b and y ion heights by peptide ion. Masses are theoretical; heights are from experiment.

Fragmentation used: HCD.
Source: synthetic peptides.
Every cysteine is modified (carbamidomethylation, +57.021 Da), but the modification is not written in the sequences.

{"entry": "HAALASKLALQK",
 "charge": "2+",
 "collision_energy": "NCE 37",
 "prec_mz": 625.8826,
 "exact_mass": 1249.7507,
 "mzs": [147.113,209.103,275.171,280.140,388.255,393.224,459.293,464.262,858.541,1042.662,1113.699],
 "intensities": [0.30,1.00,0.11,0.27,0.14,0.13,0.09,0.14,0.15,0.22,0.14],
 "annotation": ["y1","b2","y2","b3","y3","b4","y4","b5","y8","y10","y11"]}

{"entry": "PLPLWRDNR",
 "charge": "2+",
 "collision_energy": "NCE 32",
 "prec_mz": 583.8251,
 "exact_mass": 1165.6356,
 "mzs": [175.119,211.144,289.162,404.189,478.757,535.299,746.369,763.461,878.488,956.506,992.531],
 "intensities": [0.43,0.16,1.00,0.02,0.56,0.08,0.03,0.03,0.78,0.15,0.04],
 "annotation": ["y1","b2","y2","y3","y7++","y8++","y5","b6","b7","y7","b8"]}

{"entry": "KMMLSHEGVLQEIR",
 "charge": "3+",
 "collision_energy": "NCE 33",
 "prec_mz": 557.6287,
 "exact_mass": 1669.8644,
 "mzs": [175.119,260.143,273.156,288.203,329.698,364.683,391.183,417.246,429.204,457.715,504.267,507.249,540.793,545.304,563.791,584.309,591.299,627.820,640.852,658.388,692.342,706.372,728.358,757.457,771.892,814.478,857.401,914.422,943.521,1013.491,1080.580,1126.575,1167.612,1280.696],
 "intensities": [0.22,0.05,0.01,0.46,0.03,0.20,0.03,0.17,0.14,0.25,0.04,0.12,0.37,0.45,0.05,0.29,0.10,0.03,0.19,0.67,0.04,0.51,0.11,0.16,0.60,1.00,0.05,0.05,0.62,0.05,0.12,0.04,0.15,0.05],
 "annotation": ["y1","b2","y4++","y2","y5++","b6++","b3","y3","b7++","b8++","b4","b9++","y9++","y4","b10++","y10++","b5","b11++","y11++","y5","b12++","y12++","b6","y6","y13++","y7","b7","b8","y8","b9","y9","b10","y10","y11"]}

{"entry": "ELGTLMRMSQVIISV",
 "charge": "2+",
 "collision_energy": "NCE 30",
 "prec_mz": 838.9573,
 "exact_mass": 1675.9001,
 "mzs": [118.086,205.118,243.134,318.202,574.284,623.818,680.360,1147.560,1246.628,1359.712,1472.796],
 "intensities": [0.11,0.79,0.10,0.26,0.60,0.61,0.15,0.52,1.00,0.81,0.10],
 "annotation": ["y1","y2","b2","y3","b10++","b11++","b12++","b10","b11","b12","b13"]}